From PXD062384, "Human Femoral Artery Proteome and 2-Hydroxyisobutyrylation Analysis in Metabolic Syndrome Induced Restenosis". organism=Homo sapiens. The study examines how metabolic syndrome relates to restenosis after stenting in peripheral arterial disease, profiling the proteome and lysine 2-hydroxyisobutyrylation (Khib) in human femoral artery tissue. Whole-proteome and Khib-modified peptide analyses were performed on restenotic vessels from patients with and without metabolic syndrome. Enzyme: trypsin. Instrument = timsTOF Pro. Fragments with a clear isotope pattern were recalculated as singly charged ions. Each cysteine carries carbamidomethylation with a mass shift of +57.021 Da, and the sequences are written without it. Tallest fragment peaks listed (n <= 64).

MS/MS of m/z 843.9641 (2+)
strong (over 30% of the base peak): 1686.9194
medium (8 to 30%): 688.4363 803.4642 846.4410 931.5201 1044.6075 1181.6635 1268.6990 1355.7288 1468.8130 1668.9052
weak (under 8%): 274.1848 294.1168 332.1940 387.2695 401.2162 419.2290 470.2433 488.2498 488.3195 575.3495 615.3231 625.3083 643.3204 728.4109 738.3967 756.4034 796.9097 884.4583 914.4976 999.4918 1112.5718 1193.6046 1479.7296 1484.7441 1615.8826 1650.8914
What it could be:
- AFLSSHLQDLSTIVR (firm)
Elemental formula: C75H123N21O23 | Calculated mass: 1685.9101 Da | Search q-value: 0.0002 | Source protein: Collagen alpha-1(XV) chain (COL15A1, P39059) | Position in protein: 1252-1266 | Taxon: Homo sapiens | Observed mass: 1685.914 Da | Order not fixed by the main ion series: V14-R15
Matched peaks:
274.1848	y2 +VR
387.2695	y3 +I
488.3195	y4 +T
575.3495	y5 +S
688.4363	y6 +L
803.4642	y7 +D
931.5201	y8 +Q
1044.6075	y9 +L
1181.6635	y10 +H
1268.6990	y11 +S
1355.7288	y12 +S
1468.8130	y13 +L
1615.8826	y14 +F
332.1940	b3 +AFL
419.2290	b4 +S
643.3204	b6 +SH
756.4034	b7 +L
884.4583	b8 +Q
999.4918	b9 +D
1112.5718	b10 +L
914.4976	y8-NH3
401.2162	b4-H2O
488.2498	b5-H2O
625.3083	b6-H2O
738.3967	b7-H2O
615.3231	a6
728.4109	a7
1686.9194	precursor